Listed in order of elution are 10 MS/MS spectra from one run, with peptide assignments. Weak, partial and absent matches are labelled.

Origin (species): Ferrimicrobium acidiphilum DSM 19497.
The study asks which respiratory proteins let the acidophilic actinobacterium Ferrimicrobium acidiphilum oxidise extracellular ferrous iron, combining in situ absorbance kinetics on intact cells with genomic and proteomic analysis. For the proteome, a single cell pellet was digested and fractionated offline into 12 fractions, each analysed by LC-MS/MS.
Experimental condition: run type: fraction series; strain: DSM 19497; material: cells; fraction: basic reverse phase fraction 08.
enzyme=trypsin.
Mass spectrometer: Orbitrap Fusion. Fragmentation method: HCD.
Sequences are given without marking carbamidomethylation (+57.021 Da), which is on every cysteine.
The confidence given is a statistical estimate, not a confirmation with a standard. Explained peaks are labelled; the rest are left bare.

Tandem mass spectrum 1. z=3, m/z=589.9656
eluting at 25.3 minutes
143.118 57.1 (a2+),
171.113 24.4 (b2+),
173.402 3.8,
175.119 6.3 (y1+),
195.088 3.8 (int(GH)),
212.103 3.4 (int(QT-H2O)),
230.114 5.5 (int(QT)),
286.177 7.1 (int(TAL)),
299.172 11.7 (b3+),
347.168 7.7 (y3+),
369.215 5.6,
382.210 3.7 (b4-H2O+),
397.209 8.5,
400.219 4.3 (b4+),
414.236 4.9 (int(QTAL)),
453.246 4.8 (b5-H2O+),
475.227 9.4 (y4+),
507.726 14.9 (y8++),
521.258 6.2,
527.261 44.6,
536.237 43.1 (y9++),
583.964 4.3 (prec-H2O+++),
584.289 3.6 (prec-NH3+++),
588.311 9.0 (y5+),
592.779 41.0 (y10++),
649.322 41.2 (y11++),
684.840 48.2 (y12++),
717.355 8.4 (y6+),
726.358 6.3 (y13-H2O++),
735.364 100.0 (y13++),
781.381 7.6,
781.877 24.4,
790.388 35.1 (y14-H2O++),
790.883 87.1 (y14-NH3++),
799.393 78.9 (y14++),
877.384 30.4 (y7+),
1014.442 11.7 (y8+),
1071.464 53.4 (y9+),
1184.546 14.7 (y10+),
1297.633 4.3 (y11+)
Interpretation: AVQTALIGHCELQGN[Deamidated]R, 0.90
PTMs: deamidation on N15
Bonds covered: 13 of 15
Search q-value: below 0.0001
Protein match: Phage tail sheath protein (FEAC_28460, A0A0D8FR14)
Residues: 269-284
Observed mass: 1766.875 Da

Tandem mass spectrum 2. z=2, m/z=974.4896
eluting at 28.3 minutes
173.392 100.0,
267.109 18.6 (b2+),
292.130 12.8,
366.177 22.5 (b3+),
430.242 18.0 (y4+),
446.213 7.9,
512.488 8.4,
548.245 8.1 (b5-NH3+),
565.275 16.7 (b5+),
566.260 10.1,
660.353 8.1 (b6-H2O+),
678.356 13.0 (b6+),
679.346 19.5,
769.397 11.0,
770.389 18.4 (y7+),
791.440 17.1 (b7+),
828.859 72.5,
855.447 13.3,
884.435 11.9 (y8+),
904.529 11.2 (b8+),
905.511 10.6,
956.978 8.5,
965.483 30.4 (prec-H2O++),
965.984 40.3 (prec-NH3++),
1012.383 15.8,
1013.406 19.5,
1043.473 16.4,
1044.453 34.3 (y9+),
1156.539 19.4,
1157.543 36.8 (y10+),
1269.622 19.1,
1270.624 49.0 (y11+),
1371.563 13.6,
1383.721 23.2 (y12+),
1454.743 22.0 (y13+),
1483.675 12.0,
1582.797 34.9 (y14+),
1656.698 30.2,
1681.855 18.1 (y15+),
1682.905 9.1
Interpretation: EHVQAIILCNPQ[Deamidated]NPTGR, 0.55; EHVQAIILCNPQN[Deamidated]PTGR, 0.20; EHVQAIILCN[Deamidated]PQNPTGR, 0.20
Same sequence; the site is what is uncertain.
Protein match: cysteine-S-conjugate beta-lyase (patB, A0A0D8FX10)
Residues: 161-177
Observed mass: 1946.965 Da

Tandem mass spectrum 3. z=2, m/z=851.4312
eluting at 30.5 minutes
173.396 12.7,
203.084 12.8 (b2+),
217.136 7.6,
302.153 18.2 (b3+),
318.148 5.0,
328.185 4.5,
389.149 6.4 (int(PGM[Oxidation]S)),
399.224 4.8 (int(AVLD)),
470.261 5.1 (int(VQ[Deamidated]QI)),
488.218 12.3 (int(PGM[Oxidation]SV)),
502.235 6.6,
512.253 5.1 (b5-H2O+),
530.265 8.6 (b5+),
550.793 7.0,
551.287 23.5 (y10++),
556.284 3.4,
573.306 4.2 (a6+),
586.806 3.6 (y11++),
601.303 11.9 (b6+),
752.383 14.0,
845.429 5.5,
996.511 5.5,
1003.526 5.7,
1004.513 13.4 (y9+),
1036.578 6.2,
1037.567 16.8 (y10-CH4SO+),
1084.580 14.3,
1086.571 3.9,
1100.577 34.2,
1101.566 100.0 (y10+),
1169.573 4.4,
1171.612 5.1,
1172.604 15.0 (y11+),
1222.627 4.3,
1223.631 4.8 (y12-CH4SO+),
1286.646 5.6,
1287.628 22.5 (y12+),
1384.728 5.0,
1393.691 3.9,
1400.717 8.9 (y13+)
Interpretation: MAVLDAPPGM[Oxidation]SVQ[Deamidated]QIK, 0.35; MAVLDAPPGM[Oxidation]SVQQ[Deamidated]IK, 0.25; MAVLDAPP[Oxidation]GMSVQ[Deamidated]QIK, 0.25; something else, 0.15
Same sequence; the site is what is uncertain.
Protein match: Phage tail sheath protein (FEAC_28460, A0A0D8FR14)
Residues: 285-300
Observed mass: 1700.848 Da

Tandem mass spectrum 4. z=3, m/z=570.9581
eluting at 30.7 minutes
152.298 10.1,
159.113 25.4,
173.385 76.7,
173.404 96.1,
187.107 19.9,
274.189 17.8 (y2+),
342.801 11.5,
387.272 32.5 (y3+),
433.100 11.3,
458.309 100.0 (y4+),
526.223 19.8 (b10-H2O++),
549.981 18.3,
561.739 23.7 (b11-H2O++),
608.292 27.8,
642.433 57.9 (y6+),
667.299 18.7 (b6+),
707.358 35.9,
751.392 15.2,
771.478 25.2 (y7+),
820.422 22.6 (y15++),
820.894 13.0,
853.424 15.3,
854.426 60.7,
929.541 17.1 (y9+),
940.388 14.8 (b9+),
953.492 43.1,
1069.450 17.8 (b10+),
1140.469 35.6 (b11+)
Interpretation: AGCQHLN[Deamidated]GTQ[Deamidated]ALALVR, 0.95
PTMs: deamidation on N7 and deamidation on Q10
Bonds covered: 9 of 15
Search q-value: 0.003
Protein match: Putative transcriptional regulator YvhJ (yvhJ, A0A0D8FXJ1)
Residues: 218-233
Observed mass: 1709.852 Da

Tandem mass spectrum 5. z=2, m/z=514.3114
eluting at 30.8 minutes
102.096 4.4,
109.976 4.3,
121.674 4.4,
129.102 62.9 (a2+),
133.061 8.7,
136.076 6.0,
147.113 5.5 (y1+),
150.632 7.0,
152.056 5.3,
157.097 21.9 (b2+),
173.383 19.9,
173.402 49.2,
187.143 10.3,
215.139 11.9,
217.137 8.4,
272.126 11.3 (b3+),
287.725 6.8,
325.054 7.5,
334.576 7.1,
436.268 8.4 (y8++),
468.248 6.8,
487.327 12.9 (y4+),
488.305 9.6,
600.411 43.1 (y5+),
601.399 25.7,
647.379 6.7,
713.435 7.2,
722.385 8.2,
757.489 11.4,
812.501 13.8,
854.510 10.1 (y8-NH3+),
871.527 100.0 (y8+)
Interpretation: GVN[Deamidated]GVLVQLK, 0.90; GVNGVLVQ[Deamidated]LK, 0.05
Same sequence; the site is what is uncertain.
PTMs: deamidation on N3
Bonds covered: 5 of 9
Protein match: Elongation factor Ts (tsf, A0A0D8FVW0)
Residues: 154-163
Observed mass: 1026.608 Da

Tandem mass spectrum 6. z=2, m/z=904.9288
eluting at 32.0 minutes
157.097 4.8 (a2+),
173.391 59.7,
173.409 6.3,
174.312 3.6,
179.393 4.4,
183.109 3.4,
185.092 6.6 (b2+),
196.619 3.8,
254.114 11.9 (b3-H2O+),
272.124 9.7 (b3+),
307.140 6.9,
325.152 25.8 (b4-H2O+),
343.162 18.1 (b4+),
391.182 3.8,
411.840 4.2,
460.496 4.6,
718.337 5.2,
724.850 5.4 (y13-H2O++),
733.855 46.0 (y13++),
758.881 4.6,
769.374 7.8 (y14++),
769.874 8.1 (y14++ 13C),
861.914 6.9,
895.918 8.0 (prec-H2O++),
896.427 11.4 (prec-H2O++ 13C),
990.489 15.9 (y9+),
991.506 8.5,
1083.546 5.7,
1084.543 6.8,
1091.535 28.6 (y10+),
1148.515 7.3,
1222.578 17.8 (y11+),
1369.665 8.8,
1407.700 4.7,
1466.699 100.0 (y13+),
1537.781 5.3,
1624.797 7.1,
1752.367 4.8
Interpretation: SPSAPFMTSTLQQ[Deamidated]EAGR, 0.45; SPSAPFMTSTLQ[Deamidated]QEAGR, 0.40; something else, 0.15
Same sequence; the site is what is uncertain.
Protein match: DNA topoisomerase 1 (topA, A0A0D8FUM1)
Residues: 285-301
Observed mass: 1807.843 Da

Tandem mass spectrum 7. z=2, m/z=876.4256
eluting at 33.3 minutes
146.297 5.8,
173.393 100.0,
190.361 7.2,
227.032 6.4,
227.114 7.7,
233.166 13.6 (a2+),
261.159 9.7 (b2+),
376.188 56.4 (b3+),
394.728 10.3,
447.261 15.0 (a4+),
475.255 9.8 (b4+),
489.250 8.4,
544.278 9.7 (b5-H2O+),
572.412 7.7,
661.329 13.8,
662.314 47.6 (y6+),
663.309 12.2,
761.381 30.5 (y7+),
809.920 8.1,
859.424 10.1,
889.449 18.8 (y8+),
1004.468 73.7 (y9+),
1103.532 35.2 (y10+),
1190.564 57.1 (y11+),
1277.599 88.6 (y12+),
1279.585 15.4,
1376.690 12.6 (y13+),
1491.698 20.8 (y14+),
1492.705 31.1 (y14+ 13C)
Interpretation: IFDVSSVN[Deamidated]QVGSDQ[Deamidated]VR, 0.90; IFDVSSVNQ[Deamidated]VGSDQ[Deamidated]VR, 0.05
Same sequence; the site is what is uncertain.
PTMs: deamidation on N8 and deamidation on Q14
Bonds covered: 9 of 15
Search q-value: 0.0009
Protein match: Heme-binding protein A (hbpA, A0A0D8FTQ9)
Residues: 145-160
Observed mass: 1750.837 Da

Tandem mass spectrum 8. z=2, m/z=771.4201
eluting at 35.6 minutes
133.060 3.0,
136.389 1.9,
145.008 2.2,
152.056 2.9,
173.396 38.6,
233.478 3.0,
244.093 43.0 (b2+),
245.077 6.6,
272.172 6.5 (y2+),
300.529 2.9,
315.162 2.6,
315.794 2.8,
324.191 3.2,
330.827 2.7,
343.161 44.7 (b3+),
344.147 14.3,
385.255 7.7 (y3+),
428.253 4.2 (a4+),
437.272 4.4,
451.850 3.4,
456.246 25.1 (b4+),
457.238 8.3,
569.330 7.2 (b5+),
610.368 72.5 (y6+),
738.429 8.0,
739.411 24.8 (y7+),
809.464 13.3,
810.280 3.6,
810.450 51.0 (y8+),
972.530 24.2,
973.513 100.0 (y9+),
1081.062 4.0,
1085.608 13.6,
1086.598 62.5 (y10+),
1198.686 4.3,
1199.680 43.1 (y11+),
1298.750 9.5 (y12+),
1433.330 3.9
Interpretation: DQVLLYAQ[Deamidated]PGALPR, 0.99
PTMs: deamidation on Q8
Bonds covered: 9 of 13
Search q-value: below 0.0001
Protein match: Thioredoxin (trxC, A0A0D8FYM1)
Residues: 80-93
Observed mass: 1540.826 Da

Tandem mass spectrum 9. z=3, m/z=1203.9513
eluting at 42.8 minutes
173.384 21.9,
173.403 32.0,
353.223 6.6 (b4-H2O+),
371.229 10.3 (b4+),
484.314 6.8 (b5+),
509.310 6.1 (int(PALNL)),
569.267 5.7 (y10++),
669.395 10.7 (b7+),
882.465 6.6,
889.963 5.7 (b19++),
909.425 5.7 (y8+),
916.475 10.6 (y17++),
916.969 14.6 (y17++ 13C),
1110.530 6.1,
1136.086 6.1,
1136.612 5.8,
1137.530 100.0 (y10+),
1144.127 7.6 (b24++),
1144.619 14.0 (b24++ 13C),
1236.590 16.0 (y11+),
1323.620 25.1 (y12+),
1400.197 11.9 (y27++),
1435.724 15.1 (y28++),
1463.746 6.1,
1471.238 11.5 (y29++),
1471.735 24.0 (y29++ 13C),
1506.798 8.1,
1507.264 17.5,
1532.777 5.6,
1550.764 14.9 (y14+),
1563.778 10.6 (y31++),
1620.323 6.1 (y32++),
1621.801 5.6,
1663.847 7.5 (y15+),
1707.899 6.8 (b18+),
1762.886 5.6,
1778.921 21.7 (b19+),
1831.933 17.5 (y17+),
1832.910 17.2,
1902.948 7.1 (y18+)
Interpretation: AVSLLNAAAGNGIAHTM[Oxidation]VAPALNLSVPMW[Dioxidation]GLSGTEK, 0.30; something else, 0.70
Observed mass: 3608.832 Da

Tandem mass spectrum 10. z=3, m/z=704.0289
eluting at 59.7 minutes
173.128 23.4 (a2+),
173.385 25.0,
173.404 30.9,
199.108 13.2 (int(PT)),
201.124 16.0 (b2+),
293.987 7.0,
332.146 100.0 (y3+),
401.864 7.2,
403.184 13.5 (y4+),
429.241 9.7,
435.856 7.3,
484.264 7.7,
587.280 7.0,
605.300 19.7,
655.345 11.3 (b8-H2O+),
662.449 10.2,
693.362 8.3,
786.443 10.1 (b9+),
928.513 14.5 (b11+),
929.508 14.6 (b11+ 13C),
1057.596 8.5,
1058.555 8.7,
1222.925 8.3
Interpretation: SLSAAATAIAAFVGFTEVAPTD, 0.60; something else, 0.40
Observed mass: 2109.065 Da